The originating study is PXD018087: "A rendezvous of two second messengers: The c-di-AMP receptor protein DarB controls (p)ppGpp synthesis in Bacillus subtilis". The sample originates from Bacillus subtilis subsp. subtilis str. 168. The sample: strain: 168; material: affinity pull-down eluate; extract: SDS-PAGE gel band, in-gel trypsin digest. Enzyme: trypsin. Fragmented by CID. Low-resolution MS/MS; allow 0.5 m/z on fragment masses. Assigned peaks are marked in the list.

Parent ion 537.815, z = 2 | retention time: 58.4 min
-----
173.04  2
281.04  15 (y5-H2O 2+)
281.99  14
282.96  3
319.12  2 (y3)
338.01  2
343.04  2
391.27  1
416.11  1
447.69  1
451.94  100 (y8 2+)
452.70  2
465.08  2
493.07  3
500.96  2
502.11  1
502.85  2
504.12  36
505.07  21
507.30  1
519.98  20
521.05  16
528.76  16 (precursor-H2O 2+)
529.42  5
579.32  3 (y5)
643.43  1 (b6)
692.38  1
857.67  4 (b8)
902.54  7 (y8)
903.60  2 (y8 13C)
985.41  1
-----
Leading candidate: ATPIIM[Oxidation]LTAK
Confidence: near certain
Other possibilities: nothing close
Mods: oxidation on M6; Elemental formula: C48H87N11O14S; Calculated mass: 1073.6155 Da; Matched intensity: 52%; Source protein: Transcriptional regulatory protein ResD (resD, P35163); Organism: Bacillus subtilis